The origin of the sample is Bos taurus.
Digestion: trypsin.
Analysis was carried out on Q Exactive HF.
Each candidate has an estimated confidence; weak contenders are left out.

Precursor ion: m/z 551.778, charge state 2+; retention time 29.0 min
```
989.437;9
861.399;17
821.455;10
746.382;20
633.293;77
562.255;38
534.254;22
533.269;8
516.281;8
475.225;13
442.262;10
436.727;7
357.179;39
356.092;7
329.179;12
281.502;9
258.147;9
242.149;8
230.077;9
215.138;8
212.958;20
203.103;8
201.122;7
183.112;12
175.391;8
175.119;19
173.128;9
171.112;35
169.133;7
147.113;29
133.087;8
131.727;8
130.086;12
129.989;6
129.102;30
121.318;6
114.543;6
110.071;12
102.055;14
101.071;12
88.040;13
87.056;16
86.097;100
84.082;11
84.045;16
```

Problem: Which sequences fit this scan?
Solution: LGADIASGNER (prob. 99%)

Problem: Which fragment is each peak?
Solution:
y1 175.119
y4 475.225
y5 562.255
y6 633.293
y7 746.382
y8 861.399
b2 171.112
b3 242.149
b4 357.179
a4 329.179
imm. E-18 84.045
imm. L/I 86.097
imm. N 87.056
imm. D 88.040
imm. E 102.055

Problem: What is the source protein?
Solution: Fibrocystin (PKHD1, E1BK86), residues 2839 to 2849.

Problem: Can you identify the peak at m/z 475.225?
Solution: The peak at m/z 475.225 is assigned to y4, which represents the last 4 residues (GNER), charge 1+.